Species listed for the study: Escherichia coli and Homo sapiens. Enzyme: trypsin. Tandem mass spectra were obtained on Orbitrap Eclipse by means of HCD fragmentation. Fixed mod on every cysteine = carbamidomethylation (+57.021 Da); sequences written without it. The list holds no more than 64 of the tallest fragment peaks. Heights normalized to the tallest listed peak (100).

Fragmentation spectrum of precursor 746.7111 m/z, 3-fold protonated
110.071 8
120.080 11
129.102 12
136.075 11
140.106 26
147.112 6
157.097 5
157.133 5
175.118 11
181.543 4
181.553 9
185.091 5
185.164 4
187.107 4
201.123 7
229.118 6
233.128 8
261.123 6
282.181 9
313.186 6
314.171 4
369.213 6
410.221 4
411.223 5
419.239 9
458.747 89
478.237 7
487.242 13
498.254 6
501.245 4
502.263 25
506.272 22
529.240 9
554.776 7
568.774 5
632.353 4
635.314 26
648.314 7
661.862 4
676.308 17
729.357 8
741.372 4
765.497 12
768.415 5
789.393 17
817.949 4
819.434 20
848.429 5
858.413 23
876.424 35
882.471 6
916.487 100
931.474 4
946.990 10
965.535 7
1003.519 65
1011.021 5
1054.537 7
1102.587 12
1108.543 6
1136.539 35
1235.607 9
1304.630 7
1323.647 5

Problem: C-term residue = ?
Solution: R, arginine.

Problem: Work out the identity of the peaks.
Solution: 175.118 -> y1; 419.239 -> y3; 506.272 -> y4; 635.314 -> y5; 819.434 -> y6; 410.221 -> y6(2+); 916.487 -> y7; 458.747 -> y7(2+); 1003.519 -> y8; 502.263 -> y8(2+); 1102.587 -> y9; 229.118 -> b2; 529.240 -> b4; 676.308 -> b5; 789.393 -> b6; 876.424 -> b7; 487.242 -> b8(2+); 1136.539 -> b9; 568.774 -> b9(2+); 1235.607 -> b10; 858.413 -> b7-18; 478.237 -> b8-18(2+); 1304.630 -> b11-18; 201.123 -> a2; 501.245 -> a4; 648.314 -> a5; 848.429 -> a7; 1108.543 -> a9; 157.097 -> int SP-28; 185.091 -> int SP; 187.107 -> int VS; 233.128 -> int PY-28; 261.123 -> int PY; 282.181 -> int PK[Propionyl]; 314.171 -> int K[Propionyl]E; 369.213 -> int SPK[Propionyl]; 411.223 -> int PK[Propionyl]E; 498.254 -> int SPK[Propionyl]E; 110.071 -> Imm-H; 120.080 -> Imm-F; 136.075 -> Imm-Y

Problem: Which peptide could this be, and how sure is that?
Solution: VEYHFLSPYVSPK[Propionyl]ESPFR
Probability: 0.90